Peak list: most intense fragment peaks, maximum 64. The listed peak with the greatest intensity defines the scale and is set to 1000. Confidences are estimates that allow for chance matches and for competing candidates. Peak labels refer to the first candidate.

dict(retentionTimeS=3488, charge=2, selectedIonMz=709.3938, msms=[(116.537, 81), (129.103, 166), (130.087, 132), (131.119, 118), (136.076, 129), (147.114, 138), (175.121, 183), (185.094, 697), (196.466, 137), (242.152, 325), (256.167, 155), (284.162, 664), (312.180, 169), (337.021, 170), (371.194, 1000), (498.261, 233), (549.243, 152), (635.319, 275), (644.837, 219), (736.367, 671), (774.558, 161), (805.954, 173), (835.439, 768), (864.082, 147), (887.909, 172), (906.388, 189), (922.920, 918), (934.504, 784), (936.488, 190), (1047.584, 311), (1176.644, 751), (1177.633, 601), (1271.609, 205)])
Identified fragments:
175.121 → y1 +R
312.180 → y2 +H
498.261 → y3 +W
635.319 → y4 +H
736.367 → y5 +T
835.439 → y6 +V
934.504 → y7 +V
1047.584 → y8 +I
1176.644 → y9 +E
242.152 → b2 +IQ
371.194 → b3 +E
Proposed sequence: IQEIVVTHWHR
Certainty: almost certain, 99%
Lower-ranked matches: none
Formula: C65H100N20O16
Bonds covered: 9 of 10
Protein's organism: Homo sapiens
Observed mass: 1416.773 Da

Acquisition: The sample is from Homo sapiens. Tandem mass spectra were obtained by HCD.